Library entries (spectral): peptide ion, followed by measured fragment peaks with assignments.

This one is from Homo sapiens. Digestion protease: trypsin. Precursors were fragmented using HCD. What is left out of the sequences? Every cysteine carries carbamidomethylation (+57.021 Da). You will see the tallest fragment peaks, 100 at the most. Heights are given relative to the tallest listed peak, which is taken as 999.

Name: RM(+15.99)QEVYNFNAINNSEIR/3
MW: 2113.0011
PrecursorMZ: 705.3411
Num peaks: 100
147.113 97
157.133 59
158.092 49 y_1-NH3
159.092 85
171.076 52
173.128 45
175.119 227 y_1
185.092 124
187.087 70
201.123 47
213.088 104
216.114 137
226.118 87
234.123 73 NF-CO internal
244.109 191
249.123 50
262.118 159 NF internal
262.150 47
277.118 56
278.114 142 YN internal
288.203 170 y_2
300.120 60
325.186 62
375.150 45
401.218 53
444.207 67 NSEI internal
456.231 57
462.219 239
497.245 46 b_4-CH4SO
504.280 110 y_4
527.271 45
542.747 144 b_8^2
561.243 190 b_4
591.258 47 b_9-NH3^2
596.315 62 b_5-CH4SO
599.317 65
601.293 46 y_5-NH3
603.287 62
618.322 196 y_5
627.275 53
632.323 64
635.286 131 b_10^2
640.353 54
641.357 57
647.339 48
647.839 247
660.313 559 b_5
687.380 52
688.371 71
707.391 51
715.336 145 y_6-NH3
716.415 433
732.364 999 y_6
743.337 60
743.886 61
759.379 91 b_6-CH4SO
772.400 65
805.393 91
815.482 99
815.910 104
816.461 57
823.376 247 b_6
826.460 81
827.461 91
828.431 49 y_7-NH3
837.406 77
838.394 48
845.447 594 y_7
856.413 54
869.422 65
873.422 208 b_7-CH4SO
901.936 116
916.486 356 y_8
935.429 45
935.937 61
937.428 524 b_7
937.963 45
938.419 222
978.542 54
992.494 45
993.496 46
996.482 63
1005.492 98
1013.523 126
1014.512 62
1030.530 329 y_9
1035.566 79
1041.508 49
1056.492 47 a_8
1084.484 102 b_8
1100.561 77
1134.536 55 b_9-CH4SO
1177.586 118 y_10
1196.614 64
1197.622 220
1198.608 89
1205.569 53 b_10-CH4SO
1269.566 79 b_10
1341.662 62
1412.697 108
Match probability: 99%

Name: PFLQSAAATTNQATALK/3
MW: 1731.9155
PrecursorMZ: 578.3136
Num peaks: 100
129.102 36 y_1-H2O
130.087 68 y_1-NH3
147.113 145 y_1
173.092 28 AT internal
175.109 23 TT-CO internal
185.092 39 TT-H2O internal
203.103 38 TT internal
216.098 35 QS internal
217.134 140 a_2
226.120 27
242.151 22 LQ internal
243.109 29 NQ internal
245.129 190 b_2
260.198 70 y_2
278.151 37
313.669 97
322.675 121
331.235 117 y_3
358.189 130
373.213 48 y_7^2
385.188 28
393.711 102
415.231 45
421.232 74
423.737 92 y_8^2
432.282 164 y_4
435.230 99
444.237 101
456.252 85
457.249 28
465.257 46 y_9-H2O^2
471.757 54
474.263 127 y_9^2
476.747 76
485.754 204
486.265 280
487.274 76
491.770 38
492.269 39
500.776 64 y_10-H2O^2
503.320 262 y_5
503.922 75
509.783 23 y_10^2
536.297 47 y_11-H2O^2
551.965 29
555.293 53 b_5-H2O
557.635 29
557.969 79
560.634 89
566.307 483
566.640 970
572.310 496 prec-H2O^3
572.644 999 prec-NH3^3
598.299 35
606.815 27
607.310 39
614.359 47
615.339 28
615.814 93
626.332 79 b_6-H2O
631.380 195 y_6
644.341 213 b_6
651.333 49
670.348 26
671.348 47
679.356 27 y_14-H2O^2
683.833 24
687.384 28 a_7
693.348 35
697.371 48 b_7-H2O
698.358 97 b_7-NH3
715.379 354 b_7
719.362 28
719.856 33
726.897 32
727.395 57
728.379 96
728.863 51
735.901 54 y_15-H2O^2
736.401 62 y_15-H2O^2 13C
745.422 556 y_7
755.377 90
768.408 67 b_8-H2O
786.418 243 b_8
806.404 28
809.929 27 y_16-NH3^2
828.462 25 y_8-H2O
829.447 63 y_8-NH3
846.469 405 y_8
869.453 127 b_9-H2O
887.460 67 b_9
911.493 65
930.494 40 y_9-NH3
947.518 267 y_9
970.503 34 b_10-H2O
1000.544 36 y_10-H2O
1018.555 89 y_10
1071.578 35 y_11-H2O
1089.597 34 y_11
1090.594 38 y_11 13C
Match probability: 99%

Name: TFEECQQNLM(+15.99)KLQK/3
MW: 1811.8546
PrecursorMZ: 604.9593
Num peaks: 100
101.072 115 immonium Q
102.056 41 immonium E
110.072 26
120.081 342 immonium F
129.066 36
129.103 251 y_1-H2O
130.087 60 y_1-NH3
133.043 60 immonium C(cam)
136.076 217
141.102 110
145.097 30
147.113 126 y_1
159.076 20
169.097 282
173.129 24
175.119 66
176.107 28
177.103 54
179.049 47
183.113 35
186.124 24
187.108 29
191.118 62
197.129 38
200.140 107 NL-CO internal
201.123 35
203.118 19
214.155 36 LQ-CO internal
215.139 26
219.113 58
221.129 999 a_2
228.135 64 NL internal
231.113 33 b_2-H2O
240.135 76
241.082 29 EE-H2O internal
242.150 31 LQ internal
249.124 220 b_2
257.161 43 y_2-H2O
258.145 49 y_2-NH3
259.093 35 EE internal
266.081 41
275.172 52 y_2
277.119 33 FE internal
289.097 36 CQ internal
332.161 81
334.140 28
378.166 32 b_3
388.256 47 y_3
401.113 34
416.262 24
440.712 90
499.284 25
516.352 37 y_4
522.244 58
546.843 29
548.330 21
572.283 49
595.300 49
595.800 63
598.957 19 prec-H2O^3
621.835 31 y_10-CH4SO^2
645.327 20 y_10-NH3^2
647.336 29
653.835 97 y_10^2
663.387 27 y_5
669.303 27
677.354 19
677.851 23
686.356 28 y_11-CH4SO^2
692.348 27
701.925 23
709.348 46 y_11-H2O^2
718.356 81 y_11^2
718.857 85 y_11^2 13C
719.845 22
737.445 19
741.870 38
742.375 48
746.407 26
750.879 90 y_12-CH4SO^2
762.342 22
765.357 28
773.871 67 y_12-H2O^2
774.374 104 y_12-H2O^2 13C
782.877 260 y_12^2
797.364 22
803.388 27
824.411 31 y_13-CH4SO^2
856.409 42 y_13^2
868.399 34
880.417 365
890.517 50 y_7
894.436 21
966.451 31
983.425 98
993.471 55
1001.544 22 y_8-NH3
1018.571 24 y_8
1043.480 70
1114.515 33
Match probability: 99%

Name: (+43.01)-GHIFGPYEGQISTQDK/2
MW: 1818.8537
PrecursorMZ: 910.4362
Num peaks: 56
126.698 10
129.103 38 y_1-H2O
130.087 24 y_1-NH3
141.822 14
151.300 13
167.093 37
195.088 40
210.099 99 a_2
215.139 22
234.226 16
238.069 42
238.093 999 b_2
262.142 75 y_2
280.174 17
294.150 19
300.313 18
308.172 39
321.545 18
323.182 196 a_3
334.150 22
341.331 17
351.177 709 b_3
359.192 35
361.210 25
398.219 19 HIF internal
460.272 27
470.250 29 a_4
491.244 44 y_4
498.247 174 b_4
499.652 20
522.946 22
555.269 159 b_5
578.280 172 y_5
691.364 108 y_6
716.838 38
807.416 25
814.358 25
815.372 24 b_7
846.995 36
876.448 146 y_8
878.962 86
879.449 29
888.929 72
889.954 29
944.445 46
1005.504 39
1060.484 26
1129.513 38 b_10
1130.490 34
1265.600 328 y_11
1266.588 159
1322.622 532 y_12
1324.611 88
1432.664 149
1469.693 686 y_13
1582.757 147 y_14
Match probability: 99%